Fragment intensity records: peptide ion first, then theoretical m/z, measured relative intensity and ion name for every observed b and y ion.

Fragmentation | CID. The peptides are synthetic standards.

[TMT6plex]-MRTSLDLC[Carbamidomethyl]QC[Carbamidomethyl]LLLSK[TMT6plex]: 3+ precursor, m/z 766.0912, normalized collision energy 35
* 860.941;1.00 b12 2+
* 576.392;0.76 y3
* 804.399;0.69 b11 2+
* 463.308;0.67 y2
* 917.483;0.52 b13 2+
* 689.476;0.44 y4
* 467.255;0.37 b6 2+
* 747.857;0.32 b10 2+
* 376.276;0.30 y1
* 962.591;0.21 y6
* 960.999;0.20 b14 2+
* 802.560;0.15 y5
* 667.842;0.13 b9 2+
* 933.503;0.10 b6
* 603.812;0.09 b8 2+
* 739.899;0.08 y10 2+
* 1363.764;0.08 y9
* 968.531;0.05 y14 2+
* 618.359;0.03 b3
* 839.957;0.03 y12 2+
* 1046.587;0.03 b7
* 1090.649;0.03 y7
* 523.797;0.02 b7 2+
* 545.828;0.02 y7 2+
* 705.392;0.02 b4
* 818.476;0.02 b5
* 1206.617;0.02 b8
* 1334.676;0.02 b9
* 345.242;0.01 y4 2+
* 361.211;0.01 b1
* 401.784;0.01 y5 2+
* 517.312;0.01 b2
* 625.844;0.01 y8 2+
* 682.386;0.01 y9 2+

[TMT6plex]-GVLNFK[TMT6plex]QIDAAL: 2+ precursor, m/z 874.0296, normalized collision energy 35
* 737.445;1.00 b9 2+
* 808.482;0.45 b11 2+
* 772.964;0.21 b10 2+
* 679.932;0.17 b8 2+
* 760.456;0.16 b5
* 623.390;0.13 b7 2+
* 630.346;0.13 y6
* 499.344;0.04 b3
* 559.360;0.04 b6 2+
* 567.840;0.03 y8 2+
* 624.861;0.03 y9 2+
* 730.937;0.03 y11 2+
* 1248.715;0.03 y9
* 386.260;0.02 b2
* 613.387;0.02 b4
* 987.604;0.02 y7
* 1134.672;0.02 y8
* 1245.772;0.02 b7
* 502.287;0.01 y5
* 681.403;0.01 y10 2+

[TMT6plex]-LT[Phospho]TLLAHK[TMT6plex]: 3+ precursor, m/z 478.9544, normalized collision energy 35
* 257.171;1.00 y2 2+
* 376.276;0.71 y1
* 513.335;0.64 y2
* 349.232;0.51 y4 2+
* 292.690;0.49 y3 2+
* 456.297;0.35 y6 2+
* 584.372;0.34 y3
* 738.400;0.32 b4
* 851.484;0.17 b5
* 922.521;0.17 b6
* 530.294;0.10 b7 2+
* 524.268;0.08 b2
* 625.316;0.06 b3
* 405.774;0.04 y5 2+
* 697.456;0.04 y4
* 343.254;0.02 b1

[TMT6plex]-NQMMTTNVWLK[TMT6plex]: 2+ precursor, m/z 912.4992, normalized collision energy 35
* 675.439;1.00 y3
* 1149.559;0.88 b8
* 376.276;0.81 y1
* 489.360;0.62 y2
* 1050.491;0.61 b7
* 1221.686;0.61 y8
* 603.312;0.58 b3
* 1090.646;0.58 y7
* 734.353;0.51 b4
* 1335.639;0.45 b9
* 472.272;0.42 b2
* 835.400;0.42 b5
* 1448.723;0.39 b10
* 888.550;0.36 y5
* 936.448;0.33 b6
* 774.508;0.32 y4
* 1352.727;0.28 y9
* 989.598;0.26 y6
* 676.867;0.24 y9 2+
* 344.213;0.23 b1
* 1480.785;0.21 y10
* 740.896;0.13 y10 2+
* 545.827;0.10 y7 2+

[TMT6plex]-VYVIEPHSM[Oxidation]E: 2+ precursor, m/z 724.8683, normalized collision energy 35
* 833.497;1.00 b5
* 616.240;0.59 y5
* 651.342;0.28 b9 2+
* 577.824;0.19 b8 2+
* 534.308;0.17 b7 2+
* 704.454;0.16 b4
* 591.370;0.11 b3
* 1067.609;0.10 b7
* 382.128;0.05 y3
* 560.753;0.05 y9 2+
* 329.239;0.04 b1
* 492.302;0.04 b2
* 519.187;0.04 y4
* 1120.498;0.04 y9
* 930.550;0.03 b6
* 295.096;0.02 y2
* 429.687;0.02 y7 2+
* 745.282;0.02 y6
* 858.366;0.02 y7
* 957.435;0.02 y8
* 1154.641;0.02 b8

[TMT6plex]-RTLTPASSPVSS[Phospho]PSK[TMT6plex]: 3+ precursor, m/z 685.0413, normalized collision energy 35
* 663.883;1.00 b11 2+
* 560.361;0.31 y3
* 620.367;0.10 b10 2+
* 522.306;0.08 b8 2+
* 1043.605;0.05 b8
* 376.276;0.04 y1
* 505.760;0.03 y7 2+
* 701.451;0.03 b4
* 435.274;0.02 b6 2+
* 463.308;0.02 y2
* 478.790;0.02 b7 2+
* 814.391;0.02 y5
* 869.541;0.02 b6
* 913.459;0.02 y6
* 956.573;0.02 b7
* 1010.512;0.02 y7
* 1239.726;0.02 b10
* 351.229;0.01 b4 2+
* 570.832;0.01 b9 2+
* 600.403;0.01 b3
* 628.310;0.01 y10 2+
* 727.359;0.01 y4

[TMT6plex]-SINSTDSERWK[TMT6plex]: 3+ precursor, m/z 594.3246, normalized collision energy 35
* 847.436;1.00 b6
* 562.355;0.48 y2
* 359.732;0.37 y3 2+
* 376.276;0.33 y1
* 732.409;0.18 b5
* 610.309;0.15 b9 2+
* 544.329;0.13 b3
* 676.344;0.12 y9 2+
* 703.349;0.10 b10 2+
* 430.286;0.08 b2
* 619.322;0.08 y8 2+
* 934.531;0.08 y5
* 1063.510;0.08 b8
* 317.202;0.07 b1
* 575.806;0.07 y7 2+
* 631.361;0.07 b4
* 525.282;0.05 y6 2+
* 718.456;0.02 y3

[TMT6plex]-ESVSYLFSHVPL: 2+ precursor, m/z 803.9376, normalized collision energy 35
* 689.864;1.00 b10 2+
* 640.330;0.35 b9 2+
* 632.345;0.04 b4
* 738.390;0.04 b11 2+
* 1142.593;0.03 b8
* 1378.720;0.03 b10
* 699.382;0.02 y6
* 1055.561;0.02 b7
* 1279.652;0.01 b9

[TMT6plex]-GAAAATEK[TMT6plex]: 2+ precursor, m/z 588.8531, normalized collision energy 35
* 571.340;1.00 b5
* 376.276;0.41 y1
* 606.366;0.34 y3
* 819.477;0.28 y6
* 500.303;0.26 b4
* 429.266;0.25 b3
* 677.403;0.25 y4
* 748.440;0.23 y5
* 801.430;0.23 b7
* 505.318;0.17 y2
* 358.229;0.16 b2
* 890.514;0.13 y7
* 672.388;0.11 b6
* 287.192;0.07 b1
* 445.761;0.02 y7 2+

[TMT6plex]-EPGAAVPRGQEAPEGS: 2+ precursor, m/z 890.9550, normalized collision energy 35
* 809.923;1.00 b14 2+
* 1422.697;0.97 y15
* 838.434;0.71 b15 2+
* 359.213;0.48 b1
* 661.357;0.36 b11 2+
* 1027.480;0.35 y10
* 696.875;0.32 b12 2+
* 754.430;0.31 b6
* 745.402;0.27 b13 2+
* 711.852;0.22 y15 2+
* 655.361;0.19 b5
* 584.324;0.15 b4
* 389.167;0.14 y4
* 851.482;0.12 b7
* 634.815;0.11 y13 2+
* 717.305;0.10 y7
* 1392.743;0.09 b12
* 513.287;0.08 b3
* 563.778;0.08 y11 2+
* 774.326;0.08 y8
* 1126.549;0.07 y11
* 1321.706;0.07 b11
* 456.266;0.05 b2
* 1007.584;0.05 b8
* 663.326;0.04 y14 2+
* 930.428;0.04 y9
* 1197.586;0.03 y12
* 1268.623;0.03 y13
* 1325.644;0.03 y14
* 460.204;0.02 y5
* 504.295;0.02 b8 2+
* 532.806;0.02 b9 2+
* 596.835;0.02 b10 2+
* 1064.605;0.02 b9

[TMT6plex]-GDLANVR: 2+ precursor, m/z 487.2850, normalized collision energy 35
* 402.219;1.00 b2
* 572.352;1.00 y5
* 700.383;0.64 b5
* 799.451;0.28 b6
* 586.340;0.27 b4
* 515.303;0.21 b3
* 175.119;0.19 y1
* 230.137;0.07 y4 2+
* 459.267;0.06 y4
* 274.187;0.05 y2
* 388.230;0.03 y3
* 687.378;0.03 y6
* 287.192;0.02 b1

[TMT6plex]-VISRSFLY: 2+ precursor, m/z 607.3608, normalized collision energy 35
* 516.824;1.00 b7 2+
* 885.483;0.41 y7
* 460.282;0.38 b6 2+
* 329.239;0.18 b1
* 442.323;0.15 b2
* 343.187;0.14 y5 2+
* 386.703;0.13 y6 2+
* 772.488;0.11 b5
* 443.245;0.09 y7 2+
* 295.165;0.06 y2
* 919.556;0.06 b6
* 529.355;0.05 b3
* 685.456;0.04 b4
* 1032.640;0.04 b7
* 182.081;0.03 y1